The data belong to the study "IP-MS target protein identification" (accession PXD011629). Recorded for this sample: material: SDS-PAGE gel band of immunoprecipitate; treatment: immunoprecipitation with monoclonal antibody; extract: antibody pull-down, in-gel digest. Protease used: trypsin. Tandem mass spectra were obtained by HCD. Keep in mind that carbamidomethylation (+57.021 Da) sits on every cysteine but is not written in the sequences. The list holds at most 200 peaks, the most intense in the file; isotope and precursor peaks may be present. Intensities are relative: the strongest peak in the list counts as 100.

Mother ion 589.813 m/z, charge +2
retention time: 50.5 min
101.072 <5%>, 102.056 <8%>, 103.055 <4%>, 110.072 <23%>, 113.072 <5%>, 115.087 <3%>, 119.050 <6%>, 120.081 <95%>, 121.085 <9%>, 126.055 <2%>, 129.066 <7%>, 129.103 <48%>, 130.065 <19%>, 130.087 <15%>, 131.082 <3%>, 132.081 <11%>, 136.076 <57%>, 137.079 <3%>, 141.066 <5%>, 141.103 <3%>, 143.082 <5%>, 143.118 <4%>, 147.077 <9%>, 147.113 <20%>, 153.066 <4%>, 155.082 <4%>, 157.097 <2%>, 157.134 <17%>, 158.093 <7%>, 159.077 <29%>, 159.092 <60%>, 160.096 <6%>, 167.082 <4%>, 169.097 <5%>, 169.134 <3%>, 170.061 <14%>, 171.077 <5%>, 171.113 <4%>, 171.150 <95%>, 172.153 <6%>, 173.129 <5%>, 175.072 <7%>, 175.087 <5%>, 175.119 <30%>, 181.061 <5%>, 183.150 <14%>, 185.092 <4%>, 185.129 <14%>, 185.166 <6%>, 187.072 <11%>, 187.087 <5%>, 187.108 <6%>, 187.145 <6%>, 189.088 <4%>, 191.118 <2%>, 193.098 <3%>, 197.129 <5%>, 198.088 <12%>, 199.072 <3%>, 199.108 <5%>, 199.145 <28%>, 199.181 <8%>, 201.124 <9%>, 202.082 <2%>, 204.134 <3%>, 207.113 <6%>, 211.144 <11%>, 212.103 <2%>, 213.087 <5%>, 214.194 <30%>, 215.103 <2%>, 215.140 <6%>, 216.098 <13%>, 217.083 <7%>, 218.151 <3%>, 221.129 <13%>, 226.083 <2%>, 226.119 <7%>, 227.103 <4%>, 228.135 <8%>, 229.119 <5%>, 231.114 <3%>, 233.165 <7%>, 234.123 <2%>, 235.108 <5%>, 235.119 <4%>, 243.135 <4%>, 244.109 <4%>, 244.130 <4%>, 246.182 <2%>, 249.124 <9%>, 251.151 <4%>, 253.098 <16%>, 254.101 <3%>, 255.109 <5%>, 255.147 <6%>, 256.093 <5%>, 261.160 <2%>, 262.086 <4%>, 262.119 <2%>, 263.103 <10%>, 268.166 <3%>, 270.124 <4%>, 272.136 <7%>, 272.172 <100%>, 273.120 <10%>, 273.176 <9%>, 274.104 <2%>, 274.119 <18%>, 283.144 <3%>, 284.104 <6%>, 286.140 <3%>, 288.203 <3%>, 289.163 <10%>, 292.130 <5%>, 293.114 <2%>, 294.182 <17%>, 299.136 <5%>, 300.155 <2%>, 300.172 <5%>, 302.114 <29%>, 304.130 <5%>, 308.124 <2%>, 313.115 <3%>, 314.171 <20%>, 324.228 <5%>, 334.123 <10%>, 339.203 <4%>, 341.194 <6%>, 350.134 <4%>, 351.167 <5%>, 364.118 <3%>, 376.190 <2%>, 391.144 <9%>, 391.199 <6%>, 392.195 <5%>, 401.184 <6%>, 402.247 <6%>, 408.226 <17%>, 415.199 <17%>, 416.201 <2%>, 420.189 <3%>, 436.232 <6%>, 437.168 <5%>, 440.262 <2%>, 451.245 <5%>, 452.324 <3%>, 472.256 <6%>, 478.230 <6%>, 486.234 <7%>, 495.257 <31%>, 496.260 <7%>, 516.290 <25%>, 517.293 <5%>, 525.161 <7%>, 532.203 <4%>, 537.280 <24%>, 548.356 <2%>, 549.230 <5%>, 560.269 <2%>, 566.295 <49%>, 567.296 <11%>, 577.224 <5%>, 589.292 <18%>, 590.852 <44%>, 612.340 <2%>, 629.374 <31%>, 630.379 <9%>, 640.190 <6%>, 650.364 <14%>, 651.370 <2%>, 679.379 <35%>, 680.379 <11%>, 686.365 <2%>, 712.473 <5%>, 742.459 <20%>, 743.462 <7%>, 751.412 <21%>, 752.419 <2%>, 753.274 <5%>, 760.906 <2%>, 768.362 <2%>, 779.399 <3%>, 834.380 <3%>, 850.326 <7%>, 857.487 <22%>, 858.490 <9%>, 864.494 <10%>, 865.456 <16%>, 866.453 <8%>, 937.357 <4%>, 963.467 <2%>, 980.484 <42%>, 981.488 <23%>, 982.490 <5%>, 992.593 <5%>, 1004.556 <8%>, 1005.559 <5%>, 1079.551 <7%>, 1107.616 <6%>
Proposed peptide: SSFDLLNLNR
Estimated probability: 0.99
Other possibilities: none
Formula: C51H83N15O17 | Theoretical neutral mass: 1177.6091 Da | Explained intensity: 16% | Residues whose order the peaks leave open: none
Assignments:
120.081,imm. F
121.085,imm. F isotope
147.077,a(2)
158.093,y(1)-NH3
175.072,b(2)
175.119,y(1)
272.136,y(2)-NH3
289.163,y(2)
304.130,b(3)-H2O
402.247,y(3)
437.168,b(4)
516.290,y(4)
517.293,y(4) isotope
629.374,y(5)
630.379,y(5) isotope
742.459,y(6)
743.462,y(6) isotope
857.487,y(7)
858.490,y(7) isotope
1004.556,y(8)
1005.559,y(8) isotope